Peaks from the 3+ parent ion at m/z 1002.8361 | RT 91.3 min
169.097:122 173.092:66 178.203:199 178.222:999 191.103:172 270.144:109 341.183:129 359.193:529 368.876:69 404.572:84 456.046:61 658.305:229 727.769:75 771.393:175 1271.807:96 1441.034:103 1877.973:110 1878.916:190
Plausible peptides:
1. GDDTGVLLPTPGEAQDADLK[GG]DVNVIPATA (60%)
Marked peaks:
173.092  y2-H2O
191.103  y2
270.144  int(PAT)
341.183  y4-H2O
359.193  y4
658.305  b7
771.393  b8

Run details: The sample under study is from Homo sapiens. The sample: strain: HEK293T; material: cells; extract: K-ε-GG ubiquitin remnant peptide enrichment. The proteins had been digested by trypsin. Mass spectrometer: Orbitrap Fusion Lumos. Fragmentation method: HCD.